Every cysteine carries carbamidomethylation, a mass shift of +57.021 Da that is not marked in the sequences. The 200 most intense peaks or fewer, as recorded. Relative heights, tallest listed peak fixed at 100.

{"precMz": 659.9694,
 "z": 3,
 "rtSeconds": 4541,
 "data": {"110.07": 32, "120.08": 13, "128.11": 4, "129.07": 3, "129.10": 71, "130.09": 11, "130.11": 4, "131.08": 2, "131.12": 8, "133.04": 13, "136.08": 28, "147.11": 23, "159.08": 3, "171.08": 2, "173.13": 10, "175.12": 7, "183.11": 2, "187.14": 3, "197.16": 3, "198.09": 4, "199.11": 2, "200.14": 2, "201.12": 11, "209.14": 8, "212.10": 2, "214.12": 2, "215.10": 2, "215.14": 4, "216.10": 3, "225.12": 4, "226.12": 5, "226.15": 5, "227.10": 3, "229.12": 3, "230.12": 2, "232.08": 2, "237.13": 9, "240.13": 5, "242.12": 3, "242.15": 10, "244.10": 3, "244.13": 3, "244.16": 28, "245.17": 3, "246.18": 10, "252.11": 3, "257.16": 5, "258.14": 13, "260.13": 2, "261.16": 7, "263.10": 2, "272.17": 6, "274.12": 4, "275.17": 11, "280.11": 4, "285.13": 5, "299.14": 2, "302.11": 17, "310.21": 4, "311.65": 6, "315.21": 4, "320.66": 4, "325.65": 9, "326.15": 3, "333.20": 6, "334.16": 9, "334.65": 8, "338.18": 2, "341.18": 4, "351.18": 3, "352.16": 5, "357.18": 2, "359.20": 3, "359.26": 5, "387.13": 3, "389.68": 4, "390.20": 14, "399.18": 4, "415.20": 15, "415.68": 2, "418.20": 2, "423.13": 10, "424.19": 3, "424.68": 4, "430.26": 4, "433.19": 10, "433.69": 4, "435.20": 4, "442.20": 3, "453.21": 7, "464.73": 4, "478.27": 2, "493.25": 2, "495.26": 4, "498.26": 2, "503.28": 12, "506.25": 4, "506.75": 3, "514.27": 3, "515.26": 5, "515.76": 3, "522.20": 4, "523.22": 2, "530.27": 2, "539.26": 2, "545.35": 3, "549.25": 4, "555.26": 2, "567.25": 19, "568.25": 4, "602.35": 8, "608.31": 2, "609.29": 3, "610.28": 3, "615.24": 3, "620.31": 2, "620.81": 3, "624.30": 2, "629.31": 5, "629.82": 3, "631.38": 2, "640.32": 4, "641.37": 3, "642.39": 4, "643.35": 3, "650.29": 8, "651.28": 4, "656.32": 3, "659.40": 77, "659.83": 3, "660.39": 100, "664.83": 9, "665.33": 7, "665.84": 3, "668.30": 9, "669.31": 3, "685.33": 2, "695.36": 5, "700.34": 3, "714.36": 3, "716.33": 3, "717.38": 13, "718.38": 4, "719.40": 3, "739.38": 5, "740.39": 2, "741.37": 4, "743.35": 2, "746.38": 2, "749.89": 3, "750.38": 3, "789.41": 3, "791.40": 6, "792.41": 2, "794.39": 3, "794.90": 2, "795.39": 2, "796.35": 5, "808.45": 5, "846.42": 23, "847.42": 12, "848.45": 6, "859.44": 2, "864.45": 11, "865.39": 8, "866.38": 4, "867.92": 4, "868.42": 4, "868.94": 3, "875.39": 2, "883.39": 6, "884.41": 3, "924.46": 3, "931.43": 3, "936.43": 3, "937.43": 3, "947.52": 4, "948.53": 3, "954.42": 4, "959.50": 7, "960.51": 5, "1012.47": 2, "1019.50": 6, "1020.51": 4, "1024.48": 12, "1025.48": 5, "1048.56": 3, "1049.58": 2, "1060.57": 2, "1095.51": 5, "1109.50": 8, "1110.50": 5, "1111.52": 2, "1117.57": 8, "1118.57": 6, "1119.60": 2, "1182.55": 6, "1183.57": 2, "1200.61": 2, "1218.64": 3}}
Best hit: HVDTNTQSACFDVIDQK (confidence 0.99)
Modified residues: only the fixed ones; Formula: C82H128N24O31S; Error: -1.7 ppm; Intensity explained: 37%; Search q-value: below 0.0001; Protein match: Protein PRRC2C (Prrc2c, Q3TLH4); Residues: 861-877; Organism: Mus musculus; Precursor neutral mass: 1976.886 Da
Annotated peaks: 147.11 [y1], 275.17 [y2], 390.20 [y3], 503.28 [y4], 602.35 [y5], 717.38 [y6], 359.20 [y6++], 864.45 [y7], 1024.48 [y8], 1095.51 [y9], 1182.55 [y10], 237.13 [b2], 352.16 [b3], 453.21 [b4], 567.25 [b5], 668.30 [b6], 334.65 [b6++], 796.35 [b7], 883.39 [b8], 442.20 [b8++], 954.42 [b9], 129.10 [y1-H2O], 130.09 [y1-NH3], 258.14 [y2-NH3], 700.34 [y6-NH3], 435.20 [b4-H2O], 549.25 [b5-H2O], 650.29 [b6-H2O], 325.65 [b6-H2O++], 389.68 [b7-H2O++], 865.39 [b8-H2O], 433.19 [b8-H2O++], 209.14 [a2], 131.08 [int. SA-CO], 159.08 [int. SA], 198.09 [int. TN-H2O], 201.12 [int. ID-CO], 215.10 [int. VD], 216.10 [int. TN], 229.12 [int. ID], 232.08 [int. AC], 244.10 [int. DQ], 263.10 [int. FD], 423.13 [int. CFD], 522.20 [int. CFDV], 110.07 [imm. H], 120.08 [imm. F], 133.04 [imm. C(cam)], 130.11 [y1-H2O 13C], 326.15 [b6-H2O++ 13C], 433.69 [b8-H2O++ 13C], 568.25 [b5 13C], 718.38 [y6 13C], 1025.48 [y8 13C]
Looks chimeric with: LQFHNVKPECLDAYNK [z=3] - 242.15 [b2], 261.16 [y2], 495.26 [y4], 610.28 [y5], 640.32 [b5], 739.38 [b6], 1109.50 [y9]

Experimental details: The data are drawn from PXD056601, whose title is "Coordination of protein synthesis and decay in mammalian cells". Organism(s): Mus musculus. The protein sample was treated with trypsin for digestion. How were the spectra acquired? On Orbitrap Exploris 480, using HCD.